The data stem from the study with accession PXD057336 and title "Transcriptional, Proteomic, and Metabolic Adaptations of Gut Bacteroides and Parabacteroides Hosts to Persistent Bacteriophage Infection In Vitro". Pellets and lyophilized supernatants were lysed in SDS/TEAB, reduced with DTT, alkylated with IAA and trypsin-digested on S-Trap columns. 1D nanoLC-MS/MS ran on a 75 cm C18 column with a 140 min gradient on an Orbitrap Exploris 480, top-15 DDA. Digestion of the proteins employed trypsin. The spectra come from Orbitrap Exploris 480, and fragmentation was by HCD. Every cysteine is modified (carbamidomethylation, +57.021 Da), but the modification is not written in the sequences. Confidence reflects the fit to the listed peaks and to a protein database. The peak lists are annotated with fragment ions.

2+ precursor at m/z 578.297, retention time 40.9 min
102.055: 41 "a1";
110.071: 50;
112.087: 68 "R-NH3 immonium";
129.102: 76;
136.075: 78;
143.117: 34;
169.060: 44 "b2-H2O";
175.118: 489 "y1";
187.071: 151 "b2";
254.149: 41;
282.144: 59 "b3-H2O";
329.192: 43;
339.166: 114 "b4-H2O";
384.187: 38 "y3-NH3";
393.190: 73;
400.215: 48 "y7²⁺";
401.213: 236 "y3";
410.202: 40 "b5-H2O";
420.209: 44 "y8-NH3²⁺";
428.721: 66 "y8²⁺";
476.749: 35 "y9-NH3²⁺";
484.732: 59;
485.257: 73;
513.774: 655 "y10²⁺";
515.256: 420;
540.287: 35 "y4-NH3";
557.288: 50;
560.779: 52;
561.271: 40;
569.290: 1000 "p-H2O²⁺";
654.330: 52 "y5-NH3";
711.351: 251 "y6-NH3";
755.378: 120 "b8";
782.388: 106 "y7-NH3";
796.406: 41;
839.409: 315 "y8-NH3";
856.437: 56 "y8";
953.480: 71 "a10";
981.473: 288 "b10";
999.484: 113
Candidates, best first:
- EGLGAGNRPER (prob. 0.99)
Modifications: none | Chemical formula: C46H78N18O17 | Monoisotopic mass: 1154.5792 Da | Cleavages seen: 6 of 10 | Protein: Cell division protein FtsZ (ftsZ, A0A412YLW5) | Position in protein: 70-80 | Organism: Bacteroides intestinalis | Measured neutral mass: 1154.579 Da | Specificity: one end was not made by the enzyme | Order not fixed by the main ion series: A5-R8, P9-E10